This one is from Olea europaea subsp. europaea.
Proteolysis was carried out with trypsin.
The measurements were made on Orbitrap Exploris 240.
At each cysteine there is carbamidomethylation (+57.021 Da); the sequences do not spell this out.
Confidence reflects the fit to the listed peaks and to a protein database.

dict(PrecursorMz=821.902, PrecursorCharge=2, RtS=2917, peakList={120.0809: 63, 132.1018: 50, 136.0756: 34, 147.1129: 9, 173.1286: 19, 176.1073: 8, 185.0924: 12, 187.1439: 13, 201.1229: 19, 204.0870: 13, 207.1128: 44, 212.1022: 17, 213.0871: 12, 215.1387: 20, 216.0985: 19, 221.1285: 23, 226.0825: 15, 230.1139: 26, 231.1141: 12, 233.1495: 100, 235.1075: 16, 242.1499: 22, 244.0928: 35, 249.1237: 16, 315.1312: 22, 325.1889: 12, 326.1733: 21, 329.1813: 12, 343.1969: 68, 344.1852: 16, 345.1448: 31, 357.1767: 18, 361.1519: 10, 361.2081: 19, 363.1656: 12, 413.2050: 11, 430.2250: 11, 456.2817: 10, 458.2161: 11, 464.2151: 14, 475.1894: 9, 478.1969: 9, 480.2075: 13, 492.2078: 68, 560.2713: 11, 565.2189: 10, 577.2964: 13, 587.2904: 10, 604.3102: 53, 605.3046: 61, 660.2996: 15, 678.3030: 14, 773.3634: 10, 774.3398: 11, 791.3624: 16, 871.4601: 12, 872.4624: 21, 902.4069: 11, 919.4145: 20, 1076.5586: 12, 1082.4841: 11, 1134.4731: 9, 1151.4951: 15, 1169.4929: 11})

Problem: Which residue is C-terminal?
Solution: Leucine or isoleucine (L/I).

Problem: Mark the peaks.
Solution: y1 +L 132.1018, y2 +T 233.1495, y3 +Q 361.2081, b2 +FT 249.1237, b3 +N 363.1656, b4 +E 492.2078, b7 +IGE 791.3624, b8 +Q 919.4145, b9 +Y 1082.4841, y2-H2O 215.1387, y3-H2O 343.1969, y3-NH3 344.1852, y4-H2O 456.2817, b2-H2O 231.1141, b10-H2O 1151.4951, a2 221.1285, a4 464.2151, int(SI-CO) 173.1286, int(SI) 201.1229, int(QT-H2O) 212.1022, int(TN) 216.0985, int(NE-H2O) 226.0825, int(QT) 230.1139, int(IQ) 242.1499, int(NE) 244.0928, int(GEQ) 315.1312, int(SIQ) 329.1813, int(NEI) 357.1767, Imm-F 120.0809, Imm-Y 136.0756

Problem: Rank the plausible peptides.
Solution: FTNEIGEQYSIQTL - 99%

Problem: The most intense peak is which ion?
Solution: What appears at m/z 233.1495 is y2, namely the last 2 residues (TL), charge 1+.

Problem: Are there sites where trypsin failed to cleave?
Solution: Missed sites: 0.